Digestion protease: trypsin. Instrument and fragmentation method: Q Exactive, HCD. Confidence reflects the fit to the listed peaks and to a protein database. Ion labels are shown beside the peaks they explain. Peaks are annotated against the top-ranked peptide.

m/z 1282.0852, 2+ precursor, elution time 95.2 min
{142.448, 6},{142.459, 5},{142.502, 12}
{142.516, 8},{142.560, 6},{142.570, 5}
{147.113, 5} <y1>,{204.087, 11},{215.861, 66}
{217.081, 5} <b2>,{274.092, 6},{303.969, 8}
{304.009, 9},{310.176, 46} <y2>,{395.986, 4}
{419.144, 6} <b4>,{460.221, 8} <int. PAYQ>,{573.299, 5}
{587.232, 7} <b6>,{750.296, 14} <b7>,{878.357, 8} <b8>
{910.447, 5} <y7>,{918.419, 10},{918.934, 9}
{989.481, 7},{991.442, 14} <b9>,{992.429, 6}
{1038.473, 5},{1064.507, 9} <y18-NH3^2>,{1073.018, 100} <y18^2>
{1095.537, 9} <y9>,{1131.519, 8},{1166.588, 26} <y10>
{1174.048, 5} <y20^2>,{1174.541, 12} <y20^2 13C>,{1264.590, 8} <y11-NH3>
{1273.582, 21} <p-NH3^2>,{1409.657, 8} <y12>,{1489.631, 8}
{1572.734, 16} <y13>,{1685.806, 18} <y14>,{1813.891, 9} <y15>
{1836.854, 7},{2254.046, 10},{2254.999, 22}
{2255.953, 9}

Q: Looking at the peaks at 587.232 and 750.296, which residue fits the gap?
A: Spacing 163.064 -> tyrosine (Y), residue mass 163.063.

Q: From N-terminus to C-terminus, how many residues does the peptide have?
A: The peptide has 22 residues.

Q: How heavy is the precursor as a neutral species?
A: The m/z less the proton mass (1.00728), all multiplied by 2, is 2562.156 Da.

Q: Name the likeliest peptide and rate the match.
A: SESDPAYQLYQDAANSLREDYK (0.99)

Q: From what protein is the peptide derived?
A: Protein disulfide-isomerase A4 (PDIA4, Q29RV1), residues 313 to 334.

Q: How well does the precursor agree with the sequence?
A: Expected m/z 1282.0828; deviation +1.9 ppm.

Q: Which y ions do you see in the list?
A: y1, y2, y7, y9, y10, y12, y13, y14, y15, y18 and y20.

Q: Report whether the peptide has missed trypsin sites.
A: 1: after R18.